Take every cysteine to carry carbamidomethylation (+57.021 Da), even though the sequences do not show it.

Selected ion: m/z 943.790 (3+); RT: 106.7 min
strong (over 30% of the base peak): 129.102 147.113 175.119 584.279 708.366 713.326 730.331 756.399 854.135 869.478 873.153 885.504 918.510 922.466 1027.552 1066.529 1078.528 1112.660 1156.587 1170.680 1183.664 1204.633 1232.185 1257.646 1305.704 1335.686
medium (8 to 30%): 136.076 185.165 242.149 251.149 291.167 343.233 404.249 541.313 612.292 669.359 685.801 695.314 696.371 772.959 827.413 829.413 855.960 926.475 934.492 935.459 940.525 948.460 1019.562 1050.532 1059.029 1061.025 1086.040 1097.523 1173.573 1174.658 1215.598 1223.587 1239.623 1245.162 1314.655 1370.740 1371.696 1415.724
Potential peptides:
* PSVYHEPSSIGSM(ox)ALTESALSQHGLSK - 98%
Theoretical neutral mass: 2828.3651 Da | Cleavages seen: 14 of 26 | Protein: Hyccin (HYCC1, Q9BYI3) | Measured neutral mass: 2828.348 Da | Order not fixed by the main ion series: P1-H5, P7-I10, G11-A14, G24-S26
Fragment assignments: 1257.646 is y12+, 1027.552 is y10+, 713.326 is b6+, 756.399 is y7+, 1156.587 is y11+, 869.478 is y8+, 922.466 is precursor-CH4SO+++, 730.331 is b14++, 129.102 is y1-H2O+, 584.279 is b5+, 147.113 is y1+, 1370.740 is y13+, 1059.029 is y21++, 940.525 is y9+, 541.313 is y5+, 404.249 is y4+, 612.292 is b12-H2O++, 1097.523 is b10+, 1223.587 is b12-H2O+, 685.801 is b13-H2O++, 1239.623 is y12-H2O+, 136.076 is imm Y, 1050.532 is y21-NH3++, 669.359 is y6+, 1314.655 is y25-NH3++, 695.314 is b6-H2O+, 829.413 is y16-H2O++

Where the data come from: The sample under study is from Homo sapiens. Sample conditions: run type: fraction series; strain: HEK293; material: cells; dose: 250 µg peptide; fraction: 05. Proteolysis: trypsin. Fragmentation type: HCD.